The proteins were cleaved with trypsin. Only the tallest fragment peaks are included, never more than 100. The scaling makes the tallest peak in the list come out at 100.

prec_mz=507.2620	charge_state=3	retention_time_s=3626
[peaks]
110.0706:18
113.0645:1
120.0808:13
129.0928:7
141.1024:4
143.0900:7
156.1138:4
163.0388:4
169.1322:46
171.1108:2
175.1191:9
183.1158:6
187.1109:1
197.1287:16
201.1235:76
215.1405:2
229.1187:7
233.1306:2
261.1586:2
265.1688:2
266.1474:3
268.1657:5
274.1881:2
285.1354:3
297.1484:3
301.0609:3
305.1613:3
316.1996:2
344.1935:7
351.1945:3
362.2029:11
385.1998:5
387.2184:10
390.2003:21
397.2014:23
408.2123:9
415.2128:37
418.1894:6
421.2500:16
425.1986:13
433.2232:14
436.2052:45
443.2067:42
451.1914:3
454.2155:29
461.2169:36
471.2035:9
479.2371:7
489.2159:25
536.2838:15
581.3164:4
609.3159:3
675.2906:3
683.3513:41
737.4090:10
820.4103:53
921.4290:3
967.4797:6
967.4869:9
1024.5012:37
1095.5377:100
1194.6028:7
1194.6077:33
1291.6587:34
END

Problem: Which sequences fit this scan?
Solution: DLPVAGFHFDFVR
How sure: high, 99%

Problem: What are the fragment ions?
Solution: y9 = 1095.5377 | a2 = 201.1235 | y6 = 820.4103 | internal PV-CO = 169.1322 | y5 = 683.3513 | y8 = 1024.5012 | y11 = 1291.6587 | y10 = 1194.6077 | H immonium = 110.0706 | internal PV = 197.1287 | y4 = 536.2838 | F immonium = 120.0808 | y1 = 175.1191 | b2 = 229.1187 | y7 = 967.4797 | internal PVA = 268.1657 | internal FH = 285.1354 | internal PVAGFH = 609.3159 | y2 = 274.1881

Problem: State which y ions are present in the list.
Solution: y1, y2, y4, y5, y6, y7, y8, y9, y10 and y11.

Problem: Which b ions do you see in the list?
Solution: b2.

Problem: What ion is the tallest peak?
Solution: The signal at m/z 1095.5377 corresponds to y9, namely the last 9 residues (AGFHFDFVR), charge 1+.

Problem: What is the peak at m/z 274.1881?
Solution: m/z 274.1881 represents y2, namely the last 2 residues (VR), charge 1+.